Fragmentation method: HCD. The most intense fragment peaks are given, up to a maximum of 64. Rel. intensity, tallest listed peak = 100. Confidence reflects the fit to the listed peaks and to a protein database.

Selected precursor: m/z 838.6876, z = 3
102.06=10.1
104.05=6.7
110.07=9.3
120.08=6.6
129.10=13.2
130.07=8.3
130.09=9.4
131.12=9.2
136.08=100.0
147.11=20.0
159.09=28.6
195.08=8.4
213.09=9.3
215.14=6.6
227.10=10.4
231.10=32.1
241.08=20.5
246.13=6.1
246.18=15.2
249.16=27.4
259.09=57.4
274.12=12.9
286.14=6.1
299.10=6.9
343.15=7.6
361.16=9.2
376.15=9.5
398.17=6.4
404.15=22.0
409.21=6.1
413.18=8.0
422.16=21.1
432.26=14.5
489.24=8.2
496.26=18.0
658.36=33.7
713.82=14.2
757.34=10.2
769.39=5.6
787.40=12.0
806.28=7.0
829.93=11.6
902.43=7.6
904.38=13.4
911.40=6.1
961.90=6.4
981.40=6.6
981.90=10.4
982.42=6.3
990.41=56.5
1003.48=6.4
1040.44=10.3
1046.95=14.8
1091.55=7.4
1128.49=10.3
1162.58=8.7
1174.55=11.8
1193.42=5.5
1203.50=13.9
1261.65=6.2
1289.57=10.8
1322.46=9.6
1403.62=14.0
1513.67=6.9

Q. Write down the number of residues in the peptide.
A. It contains 21 residues.

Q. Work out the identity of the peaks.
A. 147.11 is y1, 246.18 is y2, 432.26 is y3, 658.36 is y5, 787.40 is y6, 902.43 is y7, 1003.48 is y8, 1174.55 is y10, 1289.57 is y11, 713.82 is y12 2+, 1513.67 is y13, 757.34 is y13 2+, 904.38 is y15 2+, 961.90 is y16 2+, 990.41 is y17 2+, 1046.95 is y18 2+, 1128.49 is y19 2+, 259.09 is b2, 422.16 is b3, 129.10 is y1-H2O, 130.09 is y1-NH3, 769.39 is y6-H2O, 981.40 is y17-H2O 2+, 981.90 is y17-NH3 2+, 241.08 is b2-H2O, 404.15 is b3-H2O, 102.06 is a1, 231.10 is a2, 227.10 is internal EP, 286.14 is internal IGD, 413.18 is internal PEW, 104.05 is Imm-M, 110.07 is Imm-H, 136.08 is Imm-Y, 159.09 is Imm-W

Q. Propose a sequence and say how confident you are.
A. EEYIGDMYSHDGNTDEPEWVK - near certain, 99%

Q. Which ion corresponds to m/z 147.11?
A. m/z 147.11 = y1; the last residue (K), charge 1+.

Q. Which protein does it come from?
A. Calumenin (CALU, O43852), residues 211 to 231.

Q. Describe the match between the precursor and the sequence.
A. The error is +3.2 ppm relative to the theoretical m/z of 838.6849.

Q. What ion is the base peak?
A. m/z 136.08 is Imm-Y: the immonium ion of tyrosine.